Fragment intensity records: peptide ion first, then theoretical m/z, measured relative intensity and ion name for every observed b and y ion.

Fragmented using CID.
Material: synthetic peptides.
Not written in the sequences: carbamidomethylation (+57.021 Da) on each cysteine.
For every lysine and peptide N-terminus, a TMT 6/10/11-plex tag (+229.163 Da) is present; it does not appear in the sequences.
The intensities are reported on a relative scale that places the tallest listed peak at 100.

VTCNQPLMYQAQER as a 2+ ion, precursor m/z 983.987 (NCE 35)
329.239(18) "b1"
430.286(14) "b2"
432.220(9) "y3"
463.213(64) "y7²⁺"
503.257(18) "y4"
590.317(14) "b3"
631.316(18) "y5"
632.311(9) "y10²⁺"
689.333(18) "y11²⁺"
704.360(36) "b4"
794.379(36) "y6"
819.872(9) "y13²⁺"
832.418(86) "b5"
925.420(45) "y7"
929.471(27) "b6"
1038.504(14) "y8"
1042.555(36) "b7"
1135.556(100) "y9"
1173.596(27) "b8"
1263.615(14) "y10"
1336.659(18) "b9"
1377.658(18) "y11"
1464.718(14) "b10"
1535.755(5) "b11"
1537.689(14) "y12"
1638.736(32) "y13"
1792.856(14) "b13"

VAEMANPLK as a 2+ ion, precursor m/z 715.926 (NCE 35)
376.276(88) "y1"
386.250(3) "y5²⁺"
400.276(39) "b2"
451.770(2) "y6²⁺"
489.360(27) "y2"
516.292(100) "y7²⁺"
529.318(10) "b3"
551.810(4) "y8²⁺"
586.413(19) "y3"
660.359(23) "b4"
700.456(53) "y4"
731.396(4) "b5"
771.493(8) "y5"
845.439(6) "b6"
902.533(23) "y6"
942.492(8) "b7"
1031.576(31) "y7"
1055.576(30) "b8"

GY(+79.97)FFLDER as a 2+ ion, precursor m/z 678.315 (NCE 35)
287.192(4) "b1"
304.162(58) "y2"
419.188(5) "y3"
530.221(2) "b2"
532.273(3) "y4"
824.358(7) "b4"
826.409(1) "y6"
937.442(13) "b5"
1052.469(100) "b6"
1181.512(9) "b7"

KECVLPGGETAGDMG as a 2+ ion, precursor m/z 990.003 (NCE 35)
551.213(1) "y6"
587.428(4) "b1"
621.868(3) "b7²⁺"
650.378(3) "b8²⁺"
714.900(15) "b9²⁺"
716.471(5) "b2"
765.424(9) "b10²⁺"
800.942(10) "b11²⁺"
829.453(5) "b12²⁺"
876.501(4) "b3"
886.966(100) "b13²⁺"
891.351(40) "y10"
952.487(11) "b14²⁺"
975.570(12) "b4"
1004.435(4) "y11"
1088.654(79) "b5"
1185.707(1) "b6"
1242.728(2) "b7"
1299.750(2) "b8"
1428.792(4) "b9"
1529.840(1) "b10"

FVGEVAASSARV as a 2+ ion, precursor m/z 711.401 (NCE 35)
377.239(8) "b1"
476.307(5) "b2"
519.289(1) "y5"
533.328(2) "b3"
590.326(2) "y6"
652.862(11) "b11²⁺"
662.371(100) "b4"
760.431(7) "y8"
761.440(8) "b5"
832.477(6) "b6"
889.474(2) "y9"
903.514(5) "b7"
946.495(14) "y10"
990.546(2) "b8"
1045.564(10) "y11"

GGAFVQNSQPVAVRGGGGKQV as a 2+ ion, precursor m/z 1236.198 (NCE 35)
344.213(1) "b2"
415.250(14) "b3"
562.319(32) "b4"
603.403(2) "y3"
628.885(1) "y11²⁺"
660.424(5) "y4"
661.387(27) "b5"
677.412(3) "y12²⁺"
717.446(5) "y5"
774.467(6) "y6"
784.957(3) "y14²⁺"
789.446(24) "b6"
820.957(4) "b14²⁺"
831.489(24) "y7"
841.979(2) "y15²⁺"
877.979(3) "b16²⁺"
903.489(24) "b7"
906.008(7) "y16²⁺"
955.542(9) "y17²⁺"
987.590(23) "y8"
990.521(18) "b8"
1029.076(11) "y18²⁺"
1064.595(8) "y19²⁺"
1086.658(16) "y9"
1093.106(14) "y20²⁺"
1113.629(35) "b19²⁺"
1118.579(54) "b9"
1157.695(54) "y10"
1177.658(78) "b20²⁺"
1215.632(5) "b10"
1256.764(3) "y11"
1314.700(19) "b11"
1353.816(100) "y12"
1385.737(10) "b12"
1481.875(9) "y13"
1484.806(11) "b13"
1568.907(18) "y14"
1640.907(12) "b14"
1682.950(18) "y15"
1697.928(2) "b15"
1754.950(4) "b16"
1811.009(22) "y16"
1811.971(13) "b17"
1868.993(4) "b18"
1910.077(9) "y17"

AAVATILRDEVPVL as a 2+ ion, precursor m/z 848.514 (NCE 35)
301.207(11) "b1"
328.223(14) "y3"
372.244(20) "b2"
427.292(3) "y4"
471.313(20) "b3"
513.337(8) "b8²⁺"
542.350(12) "b4"
570.851(41) "b9²⁺"
577.843(2) "y10²⁺"
613.361(5) "y11²⁺"
635.372(89) "b10²⁺"
643.398(11) "b5"
662.895(3) "y12²⁺"
671.361(14) "y6"
684.906(100) "b11²⁺"
698.414(3) "y13²⁺"
756.482(11) "b6"
827.462(19) "y7"
869.566(6) "b7"
940.546(8) "y8"
1025.667(2) "b8"
1053.630(5) "y9"
1140.694(3) "b9"
1154.678(6) "y10"
1225.715(11) "y11"
1269.736(8) "b10"
1324.783(5) "y12"
1368.805(22) "b11"
1395.821(3) "y13"

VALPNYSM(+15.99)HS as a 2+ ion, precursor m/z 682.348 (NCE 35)
243.109(21) "y2"
329.239(14) "b1"
377.645(1) "y6²⁺"
390.144(8) "y3"
400.276(21) "b2"
477.176(12) "y4"
513.360(67) "b3"
610.413(6) "b4"
629.826(100) "b9²⁺"
640.240(12) "y5"
724.456(24) "b5"
754.282(1) "y6"
851.335(35) "y7"
887.519(39) "b6"
964.419(6) "y8"
974.551(33) "b7"
1035.456(14) "y9"
1121.586(75) "b8"

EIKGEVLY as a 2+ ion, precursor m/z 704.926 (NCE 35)
359.213(5) "b1"
443.792(6) "b4²⁺"
472.297(3) "b2"
508.313(69) "b5²⁺"
557.847(55) "b6²⁺"
614.389(100) "b7²⁺"
937.556(4) "y6"
1015.619(2) "b5"
1050.640(5) "y7"
1114.687(2) "b6"

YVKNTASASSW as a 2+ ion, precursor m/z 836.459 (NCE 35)
292.129(4) "y2"
379.161(3) "y3"
393.234(6) "b1"
450.198(2) "y4"
492.302(4) "b2"
532.829(19) "b5²⁺"
537.230(1) "y5"
568.347(23) "b6²⁺"
590.812(4) "y9²⁺"
608.267(14) "y6"
611.863(38) "b7²⁺"
640.346(5) "y10²⁺"
647.382(54) "b8²⁺"
690.898(100) "b9²⁺"
734.414(86) "b10²⁺"
823.358(11) "y8"
849.560(6) "b3"
963.603(9) "b4"
1064.651(4) "b5"
1135.688(10) "b6"
1180.616(9) "y9"
1222.720(5) "b7"
1279.684(6) "y10"
1293.757(4) "b8"
1380.789(6) "b9"
1467.821(1) "b10"

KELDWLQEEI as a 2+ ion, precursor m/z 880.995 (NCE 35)
518.246(2) "y4"
565.834(11) "b5²⁺"
587.428(2) "b1"
622.376(12) "b6²⁺"
631.330(4) "y5"
686.405(34) "b7²⁺"
716.471(4) "b2"
750.927(69) "b8²⁺"
815.448(100) "b9²⁺"
817.409(7) "y6"
829.555(3) "b3"
944.582(34) "b4"
1130.661(8) "b5"
1243.745(14) "b6"
1371.804(4) "b7"